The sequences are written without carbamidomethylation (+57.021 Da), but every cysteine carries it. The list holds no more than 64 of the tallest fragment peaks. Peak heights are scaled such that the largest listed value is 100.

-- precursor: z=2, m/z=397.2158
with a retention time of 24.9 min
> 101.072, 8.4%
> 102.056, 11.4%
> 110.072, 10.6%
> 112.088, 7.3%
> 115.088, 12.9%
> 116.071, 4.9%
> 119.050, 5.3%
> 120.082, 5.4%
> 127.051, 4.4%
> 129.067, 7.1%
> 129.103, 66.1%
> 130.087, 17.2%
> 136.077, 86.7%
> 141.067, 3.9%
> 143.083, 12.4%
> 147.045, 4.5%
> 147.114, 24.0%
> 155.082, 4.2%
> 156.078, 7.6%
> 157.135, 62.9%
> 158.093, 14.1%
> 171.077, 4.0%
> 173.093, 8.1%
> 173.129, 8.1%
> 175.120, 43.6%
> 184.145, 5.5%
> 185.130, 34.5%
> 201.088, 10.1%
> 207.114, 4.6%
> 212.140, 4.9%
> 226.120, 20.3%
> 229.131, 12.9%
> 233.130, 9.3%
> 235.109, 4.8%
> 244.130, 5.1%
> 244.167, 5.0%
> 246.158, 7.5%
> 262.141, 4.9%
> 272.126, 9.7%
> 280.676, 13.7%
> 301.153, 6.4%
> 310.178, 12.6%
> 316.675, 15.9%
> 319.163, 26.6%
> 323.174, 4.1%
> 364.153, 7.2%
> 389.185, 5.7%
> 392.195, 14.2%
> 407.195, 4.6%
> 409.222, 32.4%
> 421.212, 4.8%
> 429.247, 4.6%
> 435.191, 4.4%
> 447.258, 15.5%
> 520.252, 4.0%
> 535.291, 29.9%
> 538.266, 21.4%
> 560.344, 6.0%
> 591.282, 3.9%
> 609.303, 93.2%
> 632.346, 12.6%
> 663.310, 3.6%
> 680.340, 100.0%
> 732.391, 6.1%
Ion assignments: 175.12 is y1 +R, 246.16 is y2 +A, 409.22 is y3 +Y, 538.27 is y4 +E, 609.30 is y5 +A, 680.34 is y6 +A, 185.13 is b2 +IA, 158.09 is y1-NH3, 229.13 is y2-NH3, 392.20 is y3-NH3, 520.25 is y4-H2O, 663.31 is y6-NH3, 157.14 is a2, 115.09 is internal-AA-CO, 143.08 is internal-AA, 173.09 is internal-AE-CO, 201.09 is internal-AE, 207.11 is internal-YA-CO, 235.11 is internal-YA, 272.13 is internal-AAE, 364.15 is internal-AEY, 435.19 is internal-AAEY, 102.06 is immonium E, 112.09 is immonium R-NH3, 136.08 is immonium Y
Rank 1: IAAEYAR
Est. probability: 99%
Formula: C35H56N10O11; Mass error: +5.1 ppm; Bond coverage: 6 of 6; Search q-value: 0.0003; Source protein: Protein transport protein sec16 (CAALFM_C503140CA, A0A1D8PNM2); Position in protein: 983-989; Observed mass: 792.417 Da

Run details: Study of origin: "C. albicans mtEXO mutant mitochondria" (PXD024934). The sample was prepared from Candida albicans. Conditions of this sample: material: isolated mitochondria; extract: FASP trypsin digest. Peptides were generated by digestion with trypsin. Instrument: LTQ Orbitrap Elite, HCD.